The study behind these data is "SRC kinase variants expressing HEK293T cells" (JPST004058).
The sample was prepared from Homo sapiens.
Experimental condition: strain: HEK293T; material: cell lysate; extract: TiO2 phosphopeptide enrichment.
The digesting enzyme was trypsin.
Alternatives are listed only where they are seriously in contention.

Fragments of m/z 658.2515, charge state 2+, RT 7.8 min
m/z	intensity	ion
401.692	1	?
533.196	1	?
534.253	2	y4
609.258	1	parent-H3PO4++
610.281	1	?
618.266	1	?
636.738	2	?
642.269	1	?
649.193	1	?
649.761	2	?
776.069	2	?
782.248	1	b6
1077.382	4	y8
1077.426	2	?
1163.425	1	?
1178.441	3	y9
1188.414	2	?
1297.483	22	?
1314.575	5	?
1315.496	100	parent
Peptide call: HTANY(ph)DTEER - 85%; or something unlisted - 15%
PTMs: phosphorylation on Y5; Monoisotopic mass: 1314.4878 Da; Precursor error: +0.5 ppm; Matched intensity: 71%; Bond coverage: 3 of 9; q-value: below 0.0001; Protein match: Protein SCAF11 (SCAF11, Q99590); Protein positions: 460-469; Neutral mass: 1314.488 Da; Residues whose order the peaks leave open: A3-D6, T7-R10